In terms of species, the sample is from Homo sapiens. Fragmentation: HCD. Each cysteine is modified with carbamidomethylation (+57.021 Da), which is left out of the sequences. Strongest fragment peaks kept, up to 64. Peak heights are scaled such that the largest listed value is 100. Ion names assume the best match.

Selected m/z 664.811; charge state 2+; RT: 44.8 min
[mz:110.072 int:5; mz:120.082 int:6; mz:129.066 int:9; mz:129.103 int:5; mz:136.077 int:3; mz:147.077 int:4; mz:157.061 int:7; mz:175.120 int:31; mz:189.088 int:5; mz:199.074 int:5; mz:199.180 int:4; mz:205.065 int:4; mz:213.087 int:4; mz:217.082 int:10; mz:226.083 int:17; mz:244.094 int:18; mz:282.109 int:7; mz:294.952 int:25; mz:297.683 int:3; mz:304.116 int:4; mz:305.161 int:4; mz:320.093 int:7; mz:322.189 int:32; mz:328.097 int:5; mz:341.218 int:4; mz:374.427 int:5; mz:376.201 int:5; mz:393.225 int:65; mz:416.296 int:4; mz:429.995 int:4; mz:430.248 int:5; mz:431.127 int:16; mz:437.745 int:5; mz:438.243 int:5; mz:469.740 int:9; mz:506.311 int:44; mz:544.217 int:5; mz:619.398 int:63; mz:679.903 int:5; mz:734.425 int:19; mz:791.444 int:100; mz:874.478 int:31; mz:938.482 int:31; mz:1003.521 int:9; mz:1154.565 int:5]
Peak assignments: 175.120 is y1 +R, 322.189 is y2 +F, 393.225 is y3 +A, 506.311 is y4 +L, 619.398 is y5 +L, 734.425 is y6 +D, 791.444 is y7 +G, 938.482 is y8 +M[+15.9949], 469.740 is y8++, 1154.565 is y10 +SE, 305.161 is y2-NH3, 376.201 is y3-NH3, 874.478 is y8-CH4SO, 437.745 is y8-CH4SO++, 1003.521 is y9-CH4SO, 157.061 is b2-H2O, 244.094 is b3-H2O, 147.077 is a2, 189.088 is internal-SE-CO, 199.074 is internal-SE-H2O, 205.065 is internal-M[+15.9949]G, 217.082 is internal-SE, 304.116 is internal-SSE, 320.093 is internal-M[+15.9949]GD, 120.082 is imm. F
Potential peptides:
1) SSSEM[+15.9949]GDLLAFR, 99%
Formula: C55H89N15O21S
Calculated monoisotopic mass: 1327.6078 Da
Cleavages seen: 9 of 11
From protein: Prostacyclin receptor (PTGIR, P43119)
Protein's organism: Homo sapiens
Measured neutral mass: 1327.607 Da
Order taken from the database: S3-E4